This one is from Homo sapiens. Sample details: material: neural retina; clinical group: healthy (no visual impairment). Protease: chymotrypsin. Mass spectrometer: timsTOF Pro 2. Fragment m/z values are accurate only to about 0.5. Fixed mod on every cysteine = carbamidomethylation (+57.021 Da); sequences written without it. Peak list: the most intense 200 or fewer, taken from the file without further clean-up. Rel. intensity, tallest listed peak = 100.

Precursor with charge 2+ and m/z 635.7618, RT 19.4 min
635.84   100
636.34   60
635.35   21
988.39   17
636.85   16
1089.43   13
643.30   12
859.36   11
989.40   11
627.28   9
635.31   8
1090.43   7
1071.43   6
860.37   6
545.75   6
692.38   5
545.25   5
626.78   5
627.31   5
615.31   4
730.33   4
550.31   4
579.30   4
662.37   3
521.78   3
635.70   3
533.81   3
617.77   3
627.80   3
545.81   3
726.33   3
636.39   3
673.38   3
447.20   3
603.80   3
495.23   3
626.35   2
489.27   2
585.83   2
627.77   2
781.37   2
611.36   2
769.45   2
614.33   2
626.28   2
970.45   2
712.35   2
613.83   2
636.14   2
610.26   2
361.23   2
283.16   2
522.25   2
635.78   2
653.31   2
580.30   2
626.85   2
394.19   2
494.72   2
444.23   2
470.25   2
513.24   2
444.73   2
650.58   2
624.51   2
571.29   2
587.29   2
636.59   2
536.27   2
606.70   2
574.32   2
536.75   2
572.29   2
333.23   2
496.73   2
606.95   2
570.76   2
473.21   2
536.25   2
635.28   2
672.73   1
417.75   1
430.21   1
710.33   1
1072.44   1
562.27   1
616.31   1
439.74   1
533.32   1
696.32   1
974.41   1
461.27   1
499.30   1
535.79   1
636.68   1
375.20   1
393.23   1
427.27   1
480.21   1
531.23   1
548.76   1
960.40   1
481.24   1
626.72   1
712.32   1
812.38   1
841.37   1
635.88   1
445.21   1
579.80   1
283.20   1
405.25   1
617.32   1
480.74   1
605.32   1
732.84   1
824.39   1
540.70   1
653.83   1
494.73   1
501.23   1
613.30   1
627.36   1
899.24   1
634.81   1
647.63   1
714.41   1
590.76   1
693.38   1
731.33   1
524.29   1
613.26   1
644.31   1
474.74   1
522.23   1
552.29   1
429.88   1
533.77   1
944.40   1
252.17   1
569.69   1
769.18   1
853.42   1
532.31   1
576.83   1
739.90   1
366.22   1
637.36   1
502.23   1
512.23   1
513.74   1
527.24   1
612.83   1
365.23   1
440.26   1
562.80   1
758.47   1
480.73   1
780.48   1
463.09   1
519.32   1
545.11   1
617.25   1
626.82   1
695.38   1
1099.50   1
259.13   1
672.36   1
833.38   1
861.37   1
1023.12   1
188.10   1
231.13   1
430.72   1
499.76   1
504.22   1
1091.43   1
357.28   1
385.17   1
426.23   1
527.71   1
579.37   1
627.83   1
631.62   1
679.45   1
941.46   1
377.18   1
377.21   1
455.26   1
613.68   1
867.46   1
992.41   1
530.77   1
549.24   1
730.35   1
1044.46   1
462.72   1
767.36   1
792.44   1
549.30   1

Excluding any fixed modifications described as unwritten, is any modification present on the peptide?
No modification to report.

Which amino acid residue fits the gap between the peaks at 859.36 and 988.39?
The separation is 129.03, consistent with glutamate (E) at residue mass 129.04.

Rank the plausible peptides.
1. DYGHGLSEETY 99%

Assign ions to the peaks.
283.16 → y2
992.41 → y9
496.73 → y9++
473.21 → b4
643.30 → b6
730.33 → b7
859.36 → b8
988.39 → b9
1089.43 → b10
545.25 → b10++
394.19 → y3-H2O
610.26 → y5-H2O
974.41 → y9-H2O
455.26 → b4-H2O
512.23 → b5-H2O
712.35 → b7-H2O
841.37 → b8-H2O
1071.43 → b10-H2O
626.78 → prec-H2O++
644.31 → b6 M+1
860.37 → b8 M+1
989.40 → b9 M+1
1072.44 → b10-H2O M+1
1090.43 → b10 M+1